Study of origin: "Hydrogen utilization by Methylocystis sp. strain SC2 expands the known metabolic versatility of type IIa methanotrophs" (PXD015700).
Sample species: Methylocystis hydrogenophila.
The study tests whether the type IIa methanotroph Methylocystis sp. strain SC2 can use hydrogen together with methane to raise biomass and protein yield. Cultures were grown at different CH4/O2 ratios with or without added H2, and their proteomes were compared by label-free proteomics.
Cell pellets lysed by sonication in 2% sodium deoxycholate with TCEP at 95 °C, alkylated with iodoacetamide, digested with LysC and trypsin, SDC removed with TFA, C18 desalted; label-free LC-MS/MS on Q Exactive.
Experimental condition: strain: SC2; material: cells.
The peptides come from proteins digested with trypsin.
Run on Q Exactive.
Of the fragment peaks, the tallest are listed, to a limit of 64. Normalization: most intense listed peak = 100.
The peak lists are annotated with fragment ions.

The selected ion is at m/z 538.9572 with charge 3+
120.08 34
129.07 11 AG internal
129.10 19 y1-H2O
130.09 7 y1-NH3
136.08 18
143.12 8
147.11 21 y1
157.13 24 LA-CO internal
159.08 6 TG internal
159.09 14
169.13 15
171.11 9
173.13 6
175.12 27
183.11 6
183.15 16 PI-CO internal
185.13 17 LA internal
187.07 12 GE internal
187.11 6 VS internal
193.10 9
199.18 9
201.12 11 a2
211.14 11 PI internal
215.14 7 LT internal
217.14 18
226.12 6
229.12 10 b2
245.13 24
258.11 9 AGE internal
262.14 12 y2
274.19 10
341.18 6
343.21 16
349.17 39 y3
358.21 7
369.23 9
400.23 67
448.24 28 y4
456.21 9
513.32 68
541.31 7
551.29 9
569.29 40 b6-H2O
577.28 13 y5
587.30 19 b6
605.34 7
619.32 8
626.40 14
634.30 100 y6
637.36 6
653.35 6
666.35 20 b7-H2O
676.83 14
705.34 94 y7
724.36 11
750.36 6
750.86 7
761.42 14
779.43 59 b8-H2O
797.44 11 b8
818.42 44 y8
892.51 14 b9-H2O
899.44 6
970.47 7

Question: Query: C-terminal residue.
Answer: The residue is lysine (K).

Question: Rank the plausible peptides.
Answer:
1. LDLTGSPILAGEVSDK [secure]

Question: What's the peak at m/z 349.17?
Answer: The peak at m/z 349.17 is assigned to y3, which represents the last 3 residues (SDK), charge 1+.

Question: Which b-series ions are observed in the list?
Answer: b2, b6 and b8.

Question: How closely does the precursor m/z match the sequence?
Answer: The calculated m/z comes out at 538.9577, for an error of -0.9 ppm.